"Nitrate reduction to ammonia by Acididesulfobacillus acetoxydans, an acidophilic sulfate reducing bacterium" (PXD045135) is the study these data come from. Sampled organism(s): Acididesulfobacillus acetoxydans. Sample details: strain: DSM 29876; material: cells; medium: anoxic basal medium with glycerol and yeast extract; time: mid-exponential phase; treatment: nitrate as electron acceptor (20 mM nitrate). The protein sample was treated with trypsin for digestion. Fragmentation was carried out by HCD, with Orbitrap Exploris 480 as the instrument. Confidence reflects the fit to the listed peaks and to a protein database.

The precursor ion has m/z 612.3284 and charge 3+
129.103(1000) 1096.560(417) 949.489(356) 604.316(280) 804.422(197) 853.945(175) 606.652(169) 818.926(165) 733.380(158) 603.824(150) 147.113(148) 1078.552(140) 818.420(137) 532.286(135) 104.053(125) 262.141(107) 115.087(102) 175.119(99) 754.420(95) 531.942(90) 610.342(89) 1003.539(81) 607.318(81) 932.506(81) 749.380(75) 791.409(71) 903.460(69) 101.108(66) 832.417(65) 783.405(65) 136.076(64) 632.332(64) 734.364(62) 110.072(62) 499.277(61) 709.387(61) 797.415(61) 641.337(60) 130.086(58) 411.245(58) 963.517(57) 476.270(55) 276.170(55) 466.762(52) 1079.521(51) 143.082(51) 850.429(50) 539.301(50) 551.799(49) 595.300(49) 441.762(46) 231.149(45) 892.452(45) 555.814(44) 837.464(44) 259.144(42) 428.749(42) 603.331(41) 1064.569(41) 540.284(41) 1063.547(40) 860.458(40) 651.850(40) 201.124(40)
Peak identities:
175.119,y1 +R
632.332,y5
733.380,y6 +T
804.422,y7 +A
932.506,y8 +K
466.762,y8(2+)
1003.539,y9 +A
651.850,y12(2+) +AEV
818.420,y15(2+) +AFD
853.945,y16(2+) +A
604.316,b6
832.417,b8 +EV
903.460,b9 +A
551.799,b11(2+) +KA
607.318,y11-18(2+)
101.108,a1
606.652,parent-17(3+)
818.926,y15(2+) 13C
Peptide: KAAFDAEVAKATAEKER, near certain
Modified residues: none
Intensity explained: 30%
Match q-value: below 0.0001
Protein match: Flotillin, C-terminal domain protein (DEACI_0823, A0A8S0WWC2)
Location: 255-271
Species: Acididesulfobacillus acetoxydans
Order not shown by the fragments: A3-D5, E7-V8, A13-E16